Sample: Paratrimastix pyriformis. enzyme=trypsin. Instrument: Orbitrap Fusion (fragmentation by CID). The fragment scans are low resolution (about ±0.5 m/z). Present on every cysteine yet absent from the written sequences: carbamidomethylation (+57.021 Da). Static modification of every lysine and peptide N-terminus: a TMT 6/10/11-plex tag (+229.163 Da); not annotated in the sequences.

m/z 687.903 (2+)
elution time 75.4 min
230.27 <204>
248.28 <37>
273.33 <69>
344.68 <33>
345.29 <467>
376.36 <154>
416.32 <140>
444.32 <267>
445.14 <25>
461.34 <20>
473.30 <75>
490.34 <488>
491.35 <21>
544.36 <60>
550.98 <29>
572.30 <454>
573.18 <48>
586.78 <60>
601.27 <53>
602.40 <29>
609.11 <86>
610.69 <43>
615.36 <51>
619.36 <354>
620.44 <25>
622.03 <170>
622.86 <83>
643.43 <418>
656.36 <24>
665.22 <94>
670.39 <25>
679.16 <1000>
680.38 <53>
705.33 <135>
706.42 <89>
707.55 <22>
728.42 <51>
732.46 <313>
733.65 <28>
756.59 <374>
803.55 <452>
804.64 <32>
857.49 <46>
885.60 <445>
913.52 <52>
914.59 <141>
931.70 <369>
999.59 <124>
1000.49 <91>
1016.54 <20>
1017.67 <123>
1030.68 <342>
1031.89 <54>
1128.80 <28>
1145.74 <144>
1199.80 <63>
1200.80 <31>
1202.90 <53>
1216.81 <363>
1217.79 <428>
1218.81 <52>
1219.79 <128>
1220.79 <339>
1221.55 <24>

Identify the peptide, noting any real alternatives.
1) DVQALENK 99%

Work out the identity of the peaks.
376.36 -> y1, 490.34 -> y2, 619.36 -> y3, 732.46 -> y4, 803.55 -> y5, 931.70 -> y6, 1030.68 -> y7, 345.29 -> b1, 444.32 -> b2, 572.30 -> b3, 643.43 -> b4, 756.59 -> b5, 885.60 -> b6, 999.59 -> b7, 473.30 -> y2-NH3, 913.52 -> y6-H2O, 914.59 -> y6-NH3, 416.32 -> a2, 544.36 -> a3, 679.16 -> prec-H2O++, 445.14 -> b2 isotope, 491.35 -> y2 isotope, 573.18 -> b3 isotope, 620.44 -> y3 isotope, 733.65 -> y4 isotope, 804.64 -> y5 isotope, 1000.49 -> b7 isotope

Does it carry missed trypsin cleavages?
No, none.

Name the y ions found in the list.
y1, y2, y3, y4, y5, y6 and y7.

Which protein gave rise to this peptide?
Syntaxin 8 (PAPYR_7287, A0ABQ8UJ22), residues 190 to 197.